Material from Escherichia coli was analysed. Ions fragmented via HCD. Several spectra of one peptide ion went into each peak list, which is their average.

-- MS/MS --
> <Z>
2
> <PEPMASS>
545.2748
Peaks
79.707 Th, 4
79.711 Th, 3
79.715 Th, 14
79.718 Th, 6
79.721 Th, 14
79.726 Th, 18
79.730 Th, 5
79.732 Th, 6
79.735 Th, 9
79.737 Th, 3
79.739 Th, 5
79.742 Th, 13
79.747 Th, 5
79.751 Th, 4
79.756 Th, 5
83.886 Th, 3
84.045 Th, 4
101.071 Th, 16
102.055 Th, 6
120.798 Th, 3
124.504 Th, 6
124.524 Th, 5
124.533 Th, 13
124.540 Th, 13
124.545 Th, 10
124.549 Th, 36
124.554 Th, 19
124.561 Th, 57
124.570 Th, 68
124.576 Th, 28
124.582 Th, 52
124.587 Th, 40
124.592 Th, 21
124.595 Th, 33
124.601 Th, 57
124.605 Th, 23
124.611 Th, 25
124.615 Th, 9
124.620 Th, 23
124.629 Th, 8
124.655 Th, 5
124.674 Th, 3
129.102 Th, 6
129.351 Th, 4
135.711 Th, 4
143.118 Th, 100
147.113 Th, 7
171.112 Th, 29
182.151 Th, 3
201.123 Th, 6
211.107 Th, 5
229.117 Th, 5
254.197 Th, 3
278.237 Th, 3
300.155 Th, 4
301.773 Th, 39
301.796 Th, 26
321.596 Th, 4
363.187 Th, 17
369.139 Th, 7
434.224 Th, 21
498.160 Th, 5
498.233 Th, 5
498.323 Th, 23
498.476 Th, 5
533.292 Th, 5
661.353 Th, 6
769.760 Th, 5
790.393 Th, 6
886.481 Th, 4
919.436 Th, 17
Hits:
  AVQ(+0.98)EQVASEK, almost certain
Modifications: deamidation on Q3
Chemical formula: C45H76N12O19
Monoisotopic mass: 1088.5350 Da
Matched intensity: 23%
Bonds covered: 7 of 9
Protein's organism: Escherichia coli
Order not shown by the fragments: A1-V2, S8-E9
Marked peaks: imm E-H2O = 84.045 | imm Q = 101.071 | imm E = 102.055 | y1-H2O = 129.102 | a2 = 143.118 | y1 = 147.113 | b2 = 171.112 | b3 = 300.155 | y3 = 363.187 | y4 = 434.224 | y5 = 533.292 | y6 = 661.353 | y7 = 790.393 | y8 = 919.436